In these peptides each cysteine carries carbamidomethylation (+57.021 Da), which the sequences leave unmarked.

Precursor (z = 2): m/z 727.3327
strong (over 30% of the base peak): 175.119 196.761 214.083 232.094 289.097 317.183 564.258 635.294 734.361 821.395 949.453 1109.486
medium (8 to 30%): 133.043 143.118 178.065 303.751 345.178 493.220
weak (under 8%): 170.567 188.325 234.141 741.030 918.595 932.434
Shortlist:
#1 SSGLCQSVAASCAR	0.99
Formula: C55H96N20O22S2
Calculated monoisotopic mass: 1452.6449 Da
Precursor error: +4.1 ppm
Share of listed intensity explained: 85%
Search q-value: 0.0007
Protein: Microfibril associated protein 2 (MFAP2, A0A9L0T4M4)
Residues: 235-248
Protein's organism: Equus caballus
Stretches of unproven order: S1-G3, S11-A13
Labelled peaks: imm(C(cam)) 133.043, y1 175.119, b3-H2O 214.083, b3 232.094, internal CQ 289.097, a4 317.183, b4 345.178, y4 493.220, y5 564.258, y6 635.294, y7 734.361, y8 821.395, y9-NH3 932.434, y9 949.453, y10 1109.486

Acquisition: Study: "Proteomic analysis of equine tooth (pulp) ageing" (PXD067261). Origin (species): Equus caballus. Sample conditions: material: dental pulp of cheek tooth; extract: guanidine hydrochloride extract. Digestion enzyme: trypsin. Mass spectrometer used: Q Exactive HF.